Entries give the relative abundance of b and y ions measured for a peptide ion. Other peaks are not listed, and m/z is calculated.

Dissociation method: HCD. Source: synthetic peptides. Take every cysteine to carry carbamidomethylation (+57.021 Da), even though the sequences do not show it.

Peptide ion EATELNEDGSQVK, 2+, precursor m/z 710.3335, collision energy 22
147.113   0.232 y1
201.087   0.120 b2
246.181   0.139 y2
302.135   0.127 b3
374.240   0.080 y3
431.177   0.203 b4
438.707   0.005 y8 2+
461.272   0.064 y4
495.249   0.045 y9 2+
518.293   0.206 y5
544.261   0.243 b5
559.770   0.071 y10 2+
610.294   0.561 y11 2+
633.320   0.370 y6
645.812   0.054 y12 2+
658.304   0.072 b6
762.363   0.373 y7
787.347   0.058 b7
876.406   1.000 y8
902.374   0.036 b8
959.395   0.010 b9
989.490   0.472 y9
1046.427   0.014 b10
1118.532   0.169 y10
1174.486   0.020 b11
1219.580   0.106 y11
1273.554   0.050 b12

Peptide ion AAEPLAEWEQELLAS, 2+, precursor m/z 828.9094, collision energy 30
106.050   0.216 y1
143.081   0.962 b2
177.087   0.616 y2
272.124   0.734 b3
290.171   0.176 y3
369.177   0.101 b4
403.255   0.050 y4
482.261   0.495 b5
532.298   0.075 y5
553.298   0.934 b6
660.356   0.044 y6
682.341   0.809 b7
868.420   0.370 b8
997.463   0.257 b9
1125.521   0.249 b10
1254.564   1.000 b11
1367.648   0.360 b12

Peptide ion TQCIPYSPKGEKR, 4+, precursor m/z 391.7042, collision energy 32
175.119   0.332 y1
230.114   0.759 b2
238.813   0.024 y6 3+
245.143   0.027 y4 2+
267.824   0.014 y7 3+
303.214   0.542 y2
309.190   0.243 y5 2+
354.529   0.234 y9 3+
357.716   1.000 y6 2+
390.144   0.635 b3
392.224   0.160 y10 3+
401.233   0.969 y7 2+
432.257   0.047 y3
482.764   0.358 y8 2+
489.278   0.854 y4
503.228   0.132 b4
531.291   0.589 y9 2+
600.281   0.027 b5
617.373   0.437 y5
714.426   0.747 y6
801.458   0.468 y7
964.521   0.175 y8

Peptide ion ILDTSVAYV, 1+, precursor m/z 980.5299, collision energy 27
530.282   0.557 b5
629.350   0.588 b6
700.388   1.000 b7
863.451   0.893 b8

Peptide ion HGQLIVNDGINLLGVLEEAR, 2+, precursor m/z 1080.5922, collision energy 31
175.119   0.387 y1
195.088   0.586 b2
246.156   0.213 y2
323.146   0.529 b3
375.199   0.245 y3
436.230   0.838 b4
504.241   0.222 y4
549.314   1.000 b5
617.325   0.423 y5
648.383   0.619 b6
716.394   0.123 y6
762.426   0.193 b7
773.415   0.564 y7
877.453   0.548 b8
886.499   0.337 y8
999.583   0.148 y9
1047.558   0.191 b10
1113.626   0.516 y10
1161.601   0.122 b11
1274.685   0.201 b12
1283.732   0.843 y12
1398.759   0.322 y13
1512.802   0.816 y14
1543.859   0.173 b15
1611.870   0.980 y15
1724.954   0.398 y16
1838.038   0.243 y17

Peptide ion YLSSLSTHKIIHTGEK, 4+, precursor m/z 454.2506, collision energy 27
147.113   0.040 y1
277.155   0.177 b2
286.145   0.035 y5 2+
333.177   0.022 y3
342.687   0.016 y6 2+
354.873   0.006 y9 3+
364.187   0.007 b3
399.229   0.013 y7 2+
417.567   0.029 y11 3+
434.225   0.076 y4
455.261   0.128 y12 3+
463.277   0.038 y8 2+
484.272   0.175 y13 3+
513.283   1.000 y14 3+
513.616   0.672 b14 3+
531.806   0.097 y9 2+
550.977   0.118 y15 3+
571.283   0.082 y5
582.330   0.097 y10 2+
625.846   0.447 y11 2+
682.388   0.450 y12 2+
684.367   0.067 y6
725.904   0.341 y13 2+
769.420   0.200 y14 2+
769.920   0.151 b14 2+
797.452   0.053 y7
925.547   0.036 y8
1062.605   0.012 y9

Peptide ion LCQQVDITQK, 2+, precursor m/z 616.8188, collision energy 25
147.113   0.103 y1
274.122   0.838 b2
275.171   0.081 y2
376.219   0.377 y3
402.181   0.137 b3
480.261   0.136 y8 2+
489.303   0.167 y4
530.239   0.145 b4
560.277   0.784 y9 2+
604.330   0.485 y5
629.308   0.145 b5
703.398   0.428 y6
744.334   0.088 b6
831.457   0.459 y7
857.419   0.097 b7
958.466   0.025 b8
959.516   1.000 y8
1086.525   0.026 b9
1119.546   0.068 y9

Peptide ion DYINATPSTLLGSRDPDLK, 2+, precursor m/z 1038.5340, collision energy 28
147.113   0.105 y1
260.197   0.674 y2
279.098   0.322 b2
375.224   0.024 y3
392.182   0.184 b3
472.277   1.000 y4
506.225   0.145 b4
577.262   0.353 b5
587.304   0.058 y5
678.309   0.302 b6
699.883   0.304 y13 2+
743.405   0.044 y6
750.407   0.192 y14 2+
785.925   0.166 y15 2+
830.437   0.051 y7
842.947   0.288 y16 2+
887.458   0.267 y8
899.489   0.177 y17 2+
981.021   0.323 y18 2+
1000.542   0.132 y9
1076.526   0.032 b10
1113.626   0.092 y10
1214.674   0.055 y11
1301.706   0.035 y12
1398.759   0.652 y13
1489.765   0.024 b14
1499.806   0.078 y14
1604.792   0.058 b15

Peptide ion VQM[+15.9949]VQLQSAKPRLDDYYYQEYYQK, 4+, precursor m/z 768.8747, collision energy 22
147.113   0.079 y1
228.134   0.776 b2
275.171   0.062 y2
365.674   0.015 y5 2+
375.170   0.172 b3
429.703   0.053 y6 2+
438.235   0.082 y3
474.238   0.043 b4
511.235   0.142 y7 2+
537.628   0.041 b14 3+
575.970   0.069 b15 3+
592.767   0.023 y8 2+
601.298   0.148 y4
602.297   0.095 b5
630.324   0.040 b16 3+
684.679   0.098 b17 3+
715.381   0.038 b6
730.341   0.257 y5
739.033   0.063 b18 3+
781.719   0.068 b19 3+
824.401   0.045 y19 3+
824.734   0.151 b20 3+
858.399   0.238 y6
863.451   0.018 b15 2+
867.087   0.135 y20 3+
900.110   0.222 y21 3+
944.983   0.136 b16 2+
949.122   1.000 y22 3+
972.444   0.068 y14 2+
991.808   0.092 y23 3+
1021.463   0.140 y7
1026.515   0.204 b17 2+
1072.010   0.023 y16 2+
1108.046   0.061 b18 2+
1115.526   0.066 y17 2+
1179.556   0.043 y18 2+
1236.597   0.057 b20 2+
1300.127   0.031 y20 2+
1347.589   0.030 y9

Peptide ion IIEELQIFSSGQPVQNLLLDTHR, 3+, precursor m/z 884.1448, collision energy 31
175.119   0.267 y1
207.116   0.029 y3 2+
227.175   0.750 b2
312.178   0.130 y2
356.218   0.366 b3
413.226   0.505 y3
485.261   0.774 b4
491.277   0.018 y8 2+
528.253   0.491 y4
555.307   0.073 y9 2+
598.345   0.247 b5
604.841   0.034 y10 2+
641.337   0.442 y5
653.367   0.689 y11 2+
717.397   0.051 y12 2+
726.403   0.383 b6
745.907   0.090 y13 2+
754.421   0.442 y6
789.423   0.172 y14 2+
832.939   0.256 y15 2+
839.487   0.191 b7
867.505   0.161 y7
906.474   0.481 y16 2+
963.016   0.295 y17 2+
981.548   0.374 y8
986.556   0.070 b8
1027.045   0.214 y18 2+
1073.588   0.024 b9
1083.587   0.143 y19 2+
1109.606   0.375 y9
1148.108   0.051 y20 2+
1208.675   0.090 y10
1212.630   0.193 y21 2+
1217.641   0.043 b11
1305.727   1.000 y11
1433.786   0.046 y12
1490.807   0.077 y13
1577.839   0.064 y14
1664.871   0.085 y15
1811.940   0.060 y16

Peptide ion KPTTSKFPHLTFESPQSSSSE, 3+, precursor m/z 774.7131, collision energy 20
148.060   0.329 y1
226.155   0.043 b2
235.092   0.870 y2
322.124   0.406 y3
409.157   0.199 y4
428.250   0.020 b4
496.189   0.421 y5
512.782   0.053 b9 2+
569.324   0.121 b10 2+
619.848   0.080 b11 2+
693.382   0.069 b12 2+
721.300   0.357 y7
757.904   0.374 b13 2+
766.847   0.055 y14 2+
790.446   0.024 b7
801.420   0.798 b14 2+
808.332   0.152 y8
849.946   0.064 b15 2+
913.975   1.000 b16 2+
957.491   0.585 b17 2+
1001.007   0.646 b18 2+
1044.523   0.687 b19 2+
1048.992   0.017 y19 2+
1084.443   0.023 y10
1088.039   0.213 b20 2+
1097.519   0.105 y20 2+
1185.491   0.033 y11

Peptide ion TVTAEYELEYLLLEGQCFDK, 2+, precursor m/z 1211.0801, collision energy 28
147.113   0.053 y1
201.123   0.117 b2
262.140   0.104 y2
302.171   0.072 b3
373.208   0.065 b4
409.208   0.119 y3
502.251   0.137 b5
569.239   0.319 y4
665.314   0.086 b6
697.297   0.117 y5
754.319   0.954 y6
794.357   0.182 b7
883.361   0.923 y7
907.441   0.140 b8
996.445   1.000 y8
1036.483   0.232 b9
1109.530   0.817 y9
1199.547   0.254 b10
1222.614   0.434 y10
1312.631   0.160 b11
1385.677   0.545 y11
1425.715   0.091 b12
1514.720   0.301 y12
1538.799   0.022 b13
1627.804   0.163 y13
1756.846   0.059 y14
1919.910   0.045 y15